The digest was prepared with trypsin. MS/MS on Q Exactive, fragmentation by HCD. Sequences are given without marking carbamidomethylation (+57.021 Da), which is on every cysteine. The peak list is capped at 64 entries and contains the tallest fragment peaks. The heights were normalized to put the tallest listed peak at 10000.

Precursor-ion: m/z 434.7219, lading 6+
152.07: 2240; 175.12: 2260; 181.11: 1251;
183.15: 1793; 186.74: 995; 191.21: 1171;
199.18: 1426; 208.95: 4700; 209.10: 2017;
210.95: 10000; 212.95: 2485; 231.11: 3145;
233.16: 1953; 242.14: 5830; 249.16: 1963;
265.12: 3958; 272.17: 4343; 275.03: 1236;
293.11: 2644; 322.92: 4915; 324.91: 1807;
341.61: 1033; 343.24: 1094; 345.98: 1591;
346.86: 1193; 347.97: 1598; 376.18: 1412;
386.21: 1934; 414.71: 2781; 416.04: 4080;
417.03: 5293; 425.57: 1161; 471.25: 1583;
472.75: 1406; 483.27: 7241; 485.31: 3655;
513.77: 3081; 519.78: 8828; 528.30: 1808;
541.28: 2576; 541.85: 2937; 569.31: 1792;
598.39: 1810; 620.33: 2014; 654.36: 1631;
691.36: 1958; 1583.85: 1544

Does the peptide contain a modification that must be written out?
No, none.

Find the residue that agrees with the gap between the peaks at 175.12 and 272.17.
A residue mass of 97.05, that of proline (P), matches the observed gap of 97.05.

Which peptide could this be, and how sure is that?
- YEFLYHEYLAHVPLHAHPNPR (99%)

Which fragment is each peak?
175.12 → y1
272.17 → y2
386.21 → y3
483.27 → y4
242.14 → y4++
620.33 → y5
691.36 → y6
414.71 → y7++
471.25 → y8++
519.78 → y9++
346.86 → y9+++
569.31 → y10++
425.57 → y11+++
293.11 → b2
265.12 → a2

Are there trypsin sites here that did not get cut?
No.

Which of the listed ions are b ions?
b2.